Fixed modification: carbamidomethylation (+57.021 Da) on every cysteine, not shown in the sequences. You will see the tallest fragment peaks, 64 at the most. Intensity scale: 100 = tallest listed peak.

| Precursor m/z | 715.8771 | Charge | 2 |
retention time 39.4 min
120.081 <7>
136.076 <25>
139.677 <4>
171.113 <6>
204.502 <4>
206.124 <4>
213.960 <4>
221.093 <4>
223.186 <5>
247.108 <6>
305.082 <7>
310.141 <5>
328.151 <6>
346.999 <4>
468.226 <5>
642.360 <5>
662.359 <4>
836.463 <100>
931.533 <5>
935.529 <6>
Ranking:
1. FGYGAVPPPQIER (prob. 90%)
Elemental formula: C67H99N17O18; Mass error: +3.0 ppm; Bond coverage: 3 of 12; Organism: Sordaria macrospora; Order not fixed by the main ion series: F1-A5, P9-R13
Annotation: 642.36 -> y(5); 836.46 -> y(7); 935.53 -> y(8); 171.11 -> int(AV); 221.09 -> int(GY); 120.08 -> imm. F; 136.08 -> imm. Y

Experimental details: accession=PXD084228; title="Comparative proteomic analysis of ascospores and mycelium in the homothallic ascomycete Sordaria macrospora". Source species: Sordaria macrospora. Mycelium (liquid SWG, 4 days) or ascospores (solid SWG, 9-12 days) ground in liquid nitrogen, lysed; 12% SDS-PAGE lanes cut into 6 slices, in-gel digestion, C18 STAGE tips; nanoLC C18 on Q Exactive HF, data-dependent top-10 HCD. The sample: genotype: wild type; medium: SWG medium. Proteins were cut into peptides with trypsin. The measurements used Q Exactive HF as the mass spectrometer and HCD for fragmentation.